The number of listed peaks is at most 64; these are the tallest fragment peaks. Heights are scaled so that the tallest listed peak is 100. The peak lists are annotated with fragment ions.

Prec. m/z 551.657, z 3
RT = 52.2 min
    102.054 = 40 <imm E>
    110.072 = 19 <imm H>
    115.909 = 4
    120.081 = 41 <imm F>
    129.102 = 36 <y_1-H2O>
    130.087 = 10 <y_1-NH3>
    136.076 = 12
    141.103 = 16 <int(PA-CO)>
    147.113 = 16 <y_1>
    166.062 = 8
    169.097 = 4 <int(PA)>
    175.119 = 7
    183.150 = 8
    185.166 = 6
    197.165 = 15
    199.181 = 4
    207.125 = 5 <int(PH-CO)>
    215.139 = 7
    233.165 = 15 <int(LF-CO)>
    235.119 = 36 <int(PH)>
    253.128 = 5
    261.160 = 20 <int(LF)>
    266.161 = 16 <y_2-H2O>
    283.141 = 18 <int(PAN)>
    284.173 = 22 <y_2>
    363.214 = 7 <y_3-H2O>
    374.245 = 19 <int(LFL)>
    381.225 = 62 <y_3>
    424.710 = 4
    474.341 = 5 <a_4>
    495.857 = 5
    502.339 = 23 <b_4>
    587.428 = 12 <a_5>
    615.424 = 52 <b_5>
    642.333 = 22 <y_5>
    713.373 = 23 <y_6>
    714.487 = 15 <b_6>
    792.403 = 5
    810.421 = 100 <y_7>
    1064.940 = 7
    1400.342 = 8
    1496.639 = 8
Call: KLFLLVEPANFPHK
ID confidence: firm
Lower-ranked matches: none
Mods: none | Explained intensity: 85% | Cleavages seen: 9 of 13 | Protein match: Uncharacterized protein (TPE_2369, S6A1Q5) | Location: 65-78

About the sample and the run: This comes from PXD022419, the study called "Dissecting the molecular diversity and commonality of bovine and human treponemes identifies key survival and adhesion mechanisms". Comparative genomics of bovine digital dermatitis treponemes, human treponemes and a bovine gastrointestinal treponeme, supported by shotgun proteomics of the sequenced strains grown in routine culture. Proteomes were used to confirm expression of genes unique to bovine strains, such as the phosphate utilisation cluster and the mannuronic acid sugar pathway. Peptides were produced with trypsin as the protease. Instrument used: Q Exactive.